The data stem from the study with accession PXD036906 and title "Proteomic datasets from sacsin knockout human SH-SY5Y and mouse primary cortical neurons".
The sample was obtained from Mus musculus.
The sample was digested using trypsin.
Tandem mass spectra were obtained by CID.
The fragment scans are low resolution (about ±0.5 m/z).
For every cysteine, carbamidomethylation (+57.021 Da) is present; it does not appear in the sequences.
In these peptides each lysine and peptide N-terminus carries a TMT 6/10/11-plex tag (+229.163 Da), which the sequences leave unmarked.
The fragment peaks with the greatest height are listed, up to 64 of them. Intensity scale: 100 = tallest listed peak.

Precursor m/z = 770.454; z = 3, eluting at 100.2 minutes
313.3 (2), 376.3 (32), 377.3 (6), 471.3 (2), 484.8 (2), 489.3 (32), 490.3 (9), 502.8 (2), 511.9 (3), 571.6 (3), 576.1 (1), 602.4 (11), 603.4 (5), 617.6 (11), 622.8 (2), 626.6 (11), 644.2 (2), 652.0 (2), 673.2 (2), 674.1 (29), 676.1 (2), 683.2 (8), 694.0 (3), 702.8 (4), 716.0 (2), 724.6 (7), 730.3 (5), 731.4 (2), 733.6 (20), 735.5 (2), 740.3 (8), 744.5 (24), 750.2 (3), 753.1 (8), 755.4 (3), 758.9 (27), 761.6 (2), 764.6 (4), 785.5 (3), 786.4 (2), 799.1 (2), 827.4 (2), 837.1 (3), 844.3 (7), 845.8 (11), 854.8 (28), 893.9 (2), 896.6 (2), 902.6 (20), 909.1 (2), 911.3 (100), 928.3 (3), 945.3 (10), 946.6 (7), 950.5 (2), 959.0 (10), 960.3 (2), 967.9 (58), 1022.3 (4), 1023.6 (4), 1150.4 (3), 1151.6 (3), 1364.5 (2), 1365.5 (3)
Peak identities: b14++ = 911.3, b15++ = 967.9, y2 = 489.3, y1 = 376.3, b13++ = 854.8, b11++ = 733.6, b13-H2O++ or b13-NH3++ = 845.8, y3 = 602.4, b9++ = 626.6, b15-H2O++ or b15-NH3++ = 959.0, y6 = 945.3, y2 M+1 = 490.3, y5 = 844.3, y1 M+1 = 377.3, y4 = 730.3, y3 M+1 = 603.4, precursor-H2O+++ = 764.6, b7 = 1022.3, b8 = 1150.4, b8 M+1 = 1151.6, y5-NH3 = 827.4, y4 M+1 = 731.4
Likeliest peptide: TYTVNTLQTLTNQLLK (prob. 0.99)
Organism: Mus musculus | Neutral mass: 2308.340 Da | Order not shown by the fragments: T1-L7